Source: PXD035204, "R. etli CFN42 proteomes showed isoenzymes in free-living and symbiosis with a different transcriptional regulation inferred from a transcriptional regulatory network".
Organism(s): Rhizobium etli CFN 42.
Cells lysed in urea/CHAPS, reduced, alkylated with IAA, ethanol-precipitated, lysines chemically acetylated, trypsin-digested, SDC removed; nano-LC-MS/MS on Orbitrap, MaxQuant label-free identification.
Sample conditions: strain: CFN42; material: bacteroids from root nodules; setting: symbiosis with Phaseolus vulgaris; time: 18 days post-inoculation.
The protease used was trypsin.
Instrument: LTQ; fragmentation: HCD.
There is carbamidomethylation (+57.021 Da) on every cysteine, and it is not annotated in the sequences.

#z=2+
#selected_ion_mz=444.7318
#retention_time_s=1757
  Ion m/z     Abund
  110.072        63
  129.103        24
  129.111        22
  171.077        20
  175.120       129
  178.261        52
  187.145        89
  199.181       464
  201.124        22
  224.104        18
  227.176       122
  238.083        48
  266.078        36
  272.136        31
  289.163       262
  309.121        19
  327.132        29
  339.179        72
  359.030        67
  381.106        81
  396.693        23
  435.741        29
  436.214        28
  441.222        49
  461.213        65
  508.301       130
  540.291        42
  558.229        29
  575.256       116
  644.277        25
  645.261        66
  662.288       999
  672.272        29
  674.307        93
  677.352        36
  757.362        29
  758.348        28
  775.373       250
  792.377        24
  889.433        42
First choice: ILSNGDNR
Certainty: confident
Modified residues: none
Elemental formula: C35H61N13O14
Precursor mass error: +3.3 ppm
Share of listed intensity explained: 69%
Protein match: Hypothetical conserved protein (RHE_PA00136, Q2K2M2)
Position in protein: 96-103
Species: Rhizobium etli
Cleavage: one end was not made by the enzyme
Peak assignments: 175.12: y1 | 199.18: a2 | 201.12: internal LS | 227.18: b2 | 272.14: y2-NH3 | 289.16: y2 | 461.21: y4 | 558.23: y5-NH3 | 575.26: y5 | 644.28: y6-H2O | 645.26: y6-NH3 | 662.29: y6 | 757.36: y7-H2O | 758.35: y7-NH3 | 775.37: y7